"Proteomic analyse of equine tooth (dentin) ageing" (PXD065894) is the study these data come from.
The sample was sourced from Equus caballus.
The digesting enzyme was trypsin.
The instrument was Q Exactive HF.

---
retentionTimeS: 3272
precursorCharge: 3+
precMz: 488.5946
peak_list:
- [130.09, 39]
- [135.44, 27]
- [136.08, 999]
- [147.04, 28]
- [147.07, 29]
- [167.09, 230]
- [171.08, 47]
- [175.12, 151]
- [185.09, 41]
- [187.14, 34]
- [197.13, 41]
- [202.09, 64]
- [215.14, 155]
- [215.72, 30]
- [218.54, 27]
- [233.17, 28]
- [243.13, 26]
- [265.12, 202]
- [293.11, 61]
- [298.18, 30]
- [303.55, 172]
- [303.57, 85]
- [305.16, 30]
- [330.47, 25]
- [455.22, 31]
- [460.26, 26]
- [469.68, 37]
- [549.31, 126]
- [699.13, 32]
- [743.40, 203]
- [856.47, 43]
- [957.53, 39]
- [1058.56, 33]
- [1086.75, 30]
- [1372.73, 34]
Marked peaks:
y(1)+ 175.12
y(4)+ 549.31
y(5)+ 743.40
y(6)+ 856.47
y(7)+ 957.53
y(8)+ 1058.56
b(2)+ 293.11
y(2)-NH3+ 305.16
a(2)+ 265.12
int. IT-CO 187.14
int. IT-H2O 197.13
int. IT 215.14
int. EI 243.13
imm. Y 136.08
Best match: YEITTIH[Carbamidomethyl]NLFR (confidence 90%)
PTMs: carbamidomethylation on H7 | Formula: C67H102N18O19 | Precursor error: +3.5 ppm | Bond coverage: 7 of 10 | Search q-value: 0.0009 | From protein: Serpin family D member 1 (SERPIND1, F7BM31) | Protein's organism: Equus caballus | Stretches of unproven order: Y1-E2, N8-F10